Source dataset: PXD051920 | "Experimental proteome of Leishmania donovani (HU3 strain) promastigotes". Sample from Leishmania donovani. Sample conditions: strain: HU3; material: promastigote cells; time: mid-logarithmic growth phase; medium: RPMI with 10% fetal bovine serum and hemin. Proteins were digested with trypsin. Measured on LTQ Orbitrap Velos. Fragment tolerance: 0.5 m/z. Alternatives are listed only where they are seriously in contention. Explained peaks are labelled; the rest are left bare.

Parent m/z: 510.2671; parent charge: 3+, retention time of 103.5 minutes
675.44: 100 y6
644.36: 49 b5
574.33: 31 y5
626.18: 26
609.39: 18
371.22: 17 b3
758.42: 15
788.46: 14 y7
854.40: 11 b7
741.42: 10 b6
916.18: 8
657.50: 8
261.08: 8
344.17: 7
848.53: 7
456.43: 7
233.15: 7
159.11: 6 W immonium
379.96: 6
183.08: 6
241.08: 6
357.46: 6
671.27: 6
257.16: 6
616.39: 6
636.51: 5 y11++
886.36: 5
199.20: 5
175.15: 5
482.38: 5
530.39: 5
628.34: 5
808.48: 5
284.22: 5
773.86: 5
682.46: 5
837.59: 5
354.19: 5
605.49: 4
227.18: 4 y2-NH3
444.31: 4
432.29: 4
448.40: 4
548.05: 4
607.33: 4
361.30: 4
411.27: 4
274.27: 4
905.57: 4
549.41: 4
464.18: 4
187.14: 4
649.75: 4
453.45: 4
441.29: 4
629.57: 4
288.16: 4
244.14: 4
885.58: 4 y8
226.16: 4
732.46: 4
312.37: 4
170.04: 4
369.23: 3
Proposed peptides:
1) C[+57.0215]PISWPITSDKPK, probability 99%
Modified residues: carbamidomethylation on C1; Precursor error: +2.6 ppm; Explained intensity: 45%; Cleavages seen: 6 of 12; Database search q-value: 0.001; Protein's organism: Leishmania donovani; Residues whose order the peaks leave open: C1-P2, S4-W5, S9-K13